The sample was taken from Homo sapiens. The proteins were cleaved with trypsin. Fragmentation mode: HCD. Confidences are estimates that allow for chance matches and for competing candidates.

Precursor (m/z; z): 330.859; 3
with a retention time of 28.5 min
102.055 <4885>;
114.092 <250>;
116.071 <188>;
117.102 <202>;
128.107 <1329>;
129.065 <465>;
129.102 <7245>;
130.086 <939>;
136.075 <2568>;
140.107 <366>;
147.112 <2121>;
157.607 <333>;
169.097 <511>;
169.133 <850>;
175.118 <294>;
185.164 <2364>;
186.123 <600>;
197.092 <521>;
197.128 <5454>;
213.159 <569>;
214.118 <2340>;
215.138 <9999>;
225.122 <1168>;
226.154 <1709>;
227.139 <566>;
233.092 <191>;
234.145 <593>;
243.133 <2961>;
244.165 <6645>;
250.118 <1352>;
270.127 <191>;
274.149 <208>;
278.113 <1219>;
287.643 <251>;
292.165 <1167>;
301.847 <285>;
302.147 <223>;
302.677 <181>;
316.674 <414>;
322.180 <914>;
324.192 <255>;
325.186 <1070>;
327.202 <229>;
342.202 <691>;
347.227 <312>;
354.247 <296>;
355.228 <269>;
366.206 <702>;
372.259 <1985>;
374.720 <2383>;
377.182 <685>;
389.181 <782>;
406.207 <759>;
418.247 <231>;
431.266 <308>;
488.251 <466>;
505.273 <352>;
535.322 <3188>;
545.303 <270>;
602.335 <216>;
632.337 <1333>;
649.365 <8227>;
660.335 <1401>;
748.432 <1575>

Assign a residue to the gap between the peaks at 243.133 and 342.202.
The separation is 99.069, consistent with valine (V) at residue mass 99.068.

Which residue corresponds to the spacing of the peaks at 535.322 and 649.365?
gap=114.043; residue=asparagine (N); residue mass=114.043

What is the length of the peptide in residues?
Its length is 8 residues.

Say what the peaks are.
102.055	a1
129.102	y1-H2O
130.086	y1-NH3
136.075	immonium Y
147.112	y1
185.164	internal IV-CO
186.123	internal VN-CO
213.159	internal IV
214.118	internal VN
215.138	a2
225.122	b2-H2O
226.154	y2-H2O
227.139	y2-NH3
243.133	b2
244.165	y2
250.118	internal NY-CO
278.113	internal NY
292.165	internal YK
316.674	y5-NH3++
324.192	b3-H2O
325.186	y5++
327.202	internal IVN
342.202	b3
354.247	y3-H2O
366.206	y6-NH3++
372.259	y3
374.720	y6++
377.182	internal VNY
406.207	internal NYK
431.266	y7++
505.273	internal VNYK
535.322	y4
632.337	y5-NH3
649.365	y5
748.432	y6

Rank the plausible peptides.
[Acetyl]-SIVNYKPK
Match probability: 99%

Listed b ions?
b2 and b3.

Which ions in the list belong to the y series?
y1, y2, y3, y4, y5, y6 and y7.

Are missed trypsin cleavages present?
No.